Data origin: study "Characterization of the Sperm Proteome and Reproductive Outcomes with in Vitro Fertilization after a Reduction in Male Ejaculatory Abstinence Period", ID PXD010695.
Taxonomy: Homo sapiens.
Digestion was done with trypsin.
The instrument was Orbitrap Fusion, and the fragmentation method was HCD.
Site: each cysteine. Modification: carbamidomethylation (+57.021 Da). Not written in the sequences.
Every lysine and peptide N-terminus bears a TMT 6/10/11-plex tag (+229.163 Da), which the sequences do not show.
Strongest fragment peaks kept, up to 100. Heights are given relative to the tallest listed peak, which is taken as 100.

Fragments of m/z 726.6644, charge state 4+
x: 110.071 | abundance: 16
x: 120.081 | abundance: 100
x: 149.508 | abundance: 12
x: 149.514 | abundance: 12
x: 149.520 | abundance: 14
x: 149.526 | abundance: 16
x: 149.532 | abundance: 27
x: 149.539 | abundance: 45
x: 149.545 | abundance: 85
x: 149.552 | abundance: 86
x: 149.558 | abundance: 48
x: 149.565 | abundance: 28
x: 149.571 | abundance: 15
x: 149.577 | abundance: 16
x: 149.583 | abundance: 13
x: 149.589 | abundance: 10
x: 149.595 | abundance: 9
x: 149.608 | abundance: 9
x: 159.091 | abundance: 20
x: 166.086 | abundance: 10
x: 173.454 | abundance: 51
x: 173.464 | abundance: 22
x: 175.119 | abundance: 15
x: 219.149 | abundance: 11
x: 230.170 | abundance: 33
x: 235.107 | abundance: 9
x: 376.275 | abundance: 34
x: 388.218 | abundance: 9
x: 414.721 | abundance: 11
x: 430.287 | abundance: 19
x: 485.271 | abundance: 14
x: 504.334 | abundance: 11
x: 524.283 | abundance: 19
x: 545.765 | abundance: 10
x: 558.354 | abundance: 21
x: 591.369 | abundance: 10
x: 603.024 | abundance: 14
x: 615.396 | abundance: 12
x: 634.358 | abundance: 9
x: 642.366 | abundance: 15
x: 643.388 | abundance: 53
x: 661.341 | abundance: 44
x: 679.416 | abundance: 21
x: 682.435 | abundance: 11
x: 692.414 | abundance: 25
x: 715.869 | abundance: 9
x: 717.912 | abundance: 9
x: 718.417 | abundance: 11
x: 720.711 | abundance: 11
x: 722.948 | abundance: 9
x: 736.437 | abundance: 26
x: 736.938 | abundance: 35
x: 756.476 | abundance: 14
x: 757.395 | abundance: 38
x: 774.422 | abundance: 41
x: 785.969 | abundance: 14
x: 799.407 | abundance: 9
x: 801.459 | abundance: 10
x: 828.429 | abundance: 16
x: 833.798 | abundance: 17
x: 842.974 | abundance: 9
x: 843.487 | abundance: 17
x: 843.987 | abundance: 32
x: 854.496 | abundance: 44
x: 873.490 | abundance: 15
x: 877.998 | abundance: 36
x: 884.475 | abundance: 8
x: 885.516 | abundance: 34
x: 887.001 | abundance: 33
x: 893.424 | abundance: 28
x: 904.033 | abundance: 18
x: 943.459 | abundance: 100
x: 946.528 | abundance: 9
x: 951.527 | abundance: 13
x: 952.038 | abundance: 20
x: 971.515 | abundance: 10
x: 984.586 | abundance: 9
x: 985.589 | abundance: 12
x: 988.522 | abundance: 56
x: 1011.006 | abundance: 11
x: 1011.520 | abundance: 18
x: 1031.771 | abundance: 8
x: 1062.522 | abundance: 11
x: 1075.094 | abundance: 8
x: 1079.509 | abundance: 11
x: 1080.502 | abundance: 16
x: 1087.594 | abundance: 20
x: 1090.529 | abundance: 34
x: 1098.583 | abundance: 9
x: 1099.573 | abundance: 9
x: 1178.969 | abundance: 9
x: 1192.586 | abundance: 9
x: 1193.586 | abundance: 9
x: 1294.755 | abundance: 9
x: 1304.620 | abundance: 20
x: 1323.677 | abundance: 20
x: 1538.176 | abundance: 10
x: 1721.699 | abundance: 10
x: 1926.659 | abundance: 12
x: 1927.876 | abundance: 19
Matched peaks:
ion	m/z
y(1) +R	175.12
y(6)	643.39
y(7) +L	756.48
y(8) +E	885.52
y(9) +V	984.59
b(6) 2+	558.35
b(8) 2+ +LE	679.42
b(9) 2+ +N	736.44
b(10) 2+ +V	785.97
b(11) 2+ +D	843.49
b(12) 2+ +S	887.00
b(12)-H2O 2+	878.00
b(13)-H2O 2+	951.53
imm(F)	120.08
whole tag	230.17
b(9) 2+ 13C	736.94
b(11) 2+ 13C	843.99
Sequence: GKFPVQLENVDSFVELGQVALR, probability 0.99
Elemental formula: C127[13C]8H217N31[15N]2O37
Explained intensity: 24%
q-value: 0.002
Protein match: Nicastrin (NCSTN, Q92542)
Residues: 350-371
Organism: Homo sapiens
Order not shown by the fragments: G1-Q6, L7-E8, G17-L21